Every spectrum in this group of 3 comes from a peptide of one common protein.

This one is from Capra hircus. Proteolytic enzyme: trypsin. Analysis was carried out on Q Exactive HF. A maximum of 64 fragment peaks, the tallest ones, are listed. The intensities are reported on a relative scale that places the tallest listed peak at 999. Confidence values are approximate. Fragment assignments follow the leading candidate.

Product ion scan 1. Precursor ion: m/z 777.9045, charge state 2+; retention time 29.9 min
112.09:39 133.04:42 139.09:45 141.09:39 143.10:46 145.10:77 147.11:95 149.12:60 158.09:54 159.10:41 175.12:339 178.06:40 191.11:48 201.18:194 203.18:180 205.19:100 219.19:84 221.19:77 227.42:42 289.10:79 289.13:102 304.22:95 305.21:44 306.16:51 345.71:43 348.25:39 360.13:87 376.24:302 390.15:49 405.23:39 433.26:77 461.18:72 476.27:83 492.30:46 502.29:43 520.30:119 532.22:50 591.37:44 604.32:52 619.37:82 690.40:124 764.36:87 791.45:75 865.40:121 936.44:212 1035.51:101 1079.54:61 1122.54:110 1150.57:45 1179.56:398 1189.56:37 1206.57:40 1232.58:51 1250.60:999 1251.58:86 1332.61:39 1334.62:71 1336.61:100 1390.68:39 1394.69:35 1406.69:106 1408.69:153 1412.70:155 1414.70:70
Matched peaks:
  175.12 y1
  306.16 y2
  405.23 y3
  476.27 y4
  604.32 y5
  764.36 y6
  865.40 y7
  936.44 y8
  1035.51 y9
  1122.54 y10
  1179.56 y11
  376.24 b1
  433.26 b2
  520.30 b3
  619.37 b4
  690.40 b5
  791.45 b6
  1079.54 b8
  1150.57 b9
  158.09 y1-17
  289.13 y2-17
  502.29 b3-18
  348.25 a1
  492.30 a3
  591.37 a4
  289.10 int C(+57.02)Q
  360.13 int C(+57.02)QA
  390.15 int TC(+57.02)Q
  461.18 int ATC(+57.02)Q
  112.09 imm(R-17)
  133.04 imm(C(cam))
  305.21 cleaved tag
Ranked matches: {"(+304.21)-AGSVATC(+57.02)QAVMR": 0.99}

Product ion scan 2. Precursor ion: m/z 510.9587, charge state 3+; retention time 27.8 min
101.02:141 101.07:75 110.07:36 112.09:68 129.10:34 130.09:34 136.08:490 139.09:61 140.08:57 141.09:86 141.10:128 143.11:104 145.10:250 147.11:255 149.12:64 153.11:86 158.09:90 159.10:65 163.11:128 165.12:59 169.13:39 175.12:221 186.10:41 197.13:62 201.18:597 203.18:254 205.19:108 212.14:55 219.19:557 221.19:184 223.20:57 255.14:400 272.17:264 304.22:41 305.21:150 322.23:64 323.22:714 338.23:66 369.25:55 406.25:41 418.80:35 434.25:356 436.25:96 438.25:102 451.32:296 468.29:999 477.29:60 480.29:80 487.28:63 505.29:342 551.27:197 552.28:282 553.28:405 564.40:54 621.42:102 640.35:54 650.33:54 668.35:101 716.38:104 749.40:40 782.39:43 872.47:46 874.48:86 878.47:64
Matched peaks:
  451.32 y1
  564.40 y2
  621.42 y3
  434.25 b1
  505.29 b2
  668.35 b3
  782.39 b4
  487.28 b2-18
  650.33 b3-18
  406.25 a1
  477.29 a2
  640.35 a3
  101.07 imm(Q)
  136.08 imm(Y)
  305.21 cleaved tag
Ranked matches: {"(+304.21)-EAYNQGLK(+304.21)": 0.99}

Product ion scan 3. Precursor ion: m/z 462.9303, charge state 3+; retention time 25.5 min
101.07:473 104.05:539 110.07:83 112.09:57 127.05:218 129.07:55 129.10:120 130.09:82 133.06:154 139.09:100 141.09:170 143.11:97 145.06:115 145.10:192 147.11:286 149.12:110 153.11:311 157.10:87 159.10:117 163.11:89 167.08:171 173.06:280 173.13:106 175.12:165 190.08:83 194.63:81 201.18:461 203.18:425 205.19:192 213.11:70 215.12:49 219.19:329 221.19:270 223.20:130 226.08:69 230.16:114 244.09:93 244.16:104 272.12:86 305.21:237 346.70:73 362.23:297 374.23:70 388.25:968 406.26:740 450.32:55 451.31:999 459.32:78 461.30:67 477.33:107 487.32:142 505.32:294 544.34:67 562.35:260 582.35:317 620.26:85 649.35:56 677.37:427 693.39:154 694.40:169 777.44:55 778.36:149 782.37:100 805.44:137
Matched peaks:
  451.31 y1
  582.35 y2
  406.26 b1
  505.32 b2
  562.35 b3
  677.37 b4
  805.44 b5
  693.39 y3-17
  487.32 b2-18
  544.34 b3-18
  477.33 a2
  777.44 a5
  272.12 int VGD
  101.07 imm(Q)
  104.05 imm(M)
  305.21 cleaved tag
Ranked matches: {"(+304.21)-TVGDQMK(+304.21)": 0.99}

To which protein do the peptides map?
Pre-mRNA-processing factor 6 (PRPF6, A0A8C2NRB5).

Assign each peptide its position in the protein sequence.
TVGDQMK (55-61), AGSVATCQAVMR (516-527), EAYNQGLK (730-737).

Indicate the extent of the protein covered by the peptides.
Residue count: 27 covered of 1082 total (2%).